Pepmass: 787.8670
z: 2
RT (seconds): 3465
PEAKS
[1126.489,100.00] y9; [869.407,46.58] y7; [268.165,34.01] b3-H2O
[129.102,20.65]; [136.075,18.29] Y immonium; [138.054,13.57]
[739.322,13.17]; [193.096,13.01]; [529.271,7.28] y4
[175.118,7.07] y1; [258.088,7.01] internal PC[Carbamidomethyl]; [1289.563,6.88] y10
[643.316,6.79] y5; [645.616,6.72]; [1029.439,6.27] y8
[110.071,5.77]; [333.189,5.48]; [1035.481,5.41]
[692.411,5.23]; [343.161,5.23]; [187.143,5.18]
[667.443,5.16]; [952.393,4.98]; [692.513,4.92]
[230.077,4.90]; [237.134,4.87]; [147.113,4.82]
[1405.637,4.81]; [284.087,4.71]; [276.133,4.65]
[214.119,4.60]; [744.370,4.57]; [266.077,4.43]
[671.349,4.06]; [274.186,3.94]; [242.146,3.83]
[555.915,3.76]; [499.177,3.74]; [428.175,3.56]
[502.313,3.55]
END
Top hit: ATLYPC[Carbamidomethyl]PENPQER
Confidence: 0.99
PTMs: carbamidomethylation on C6; Chemical formula: C67H103N19O23S; Monoisotopic mass: 1573.7195 Da; Explained intensity: 57%; Protein: V-type proton ATPase subunit a (MEDL_43983, A0A8S3TBN6); Residues whose order the peaks leave open: A1-L3, P7-E8, P10-E12

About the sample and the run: In terms of species, the sample is from Mytilus edulis. Sample details: material: digestive gland mitochondria; extract: phosphoprotein enrichment; treatment: normoxic control. The peptides come from proteins digested with trypsin. Mass spectrometer used: Q Exactive.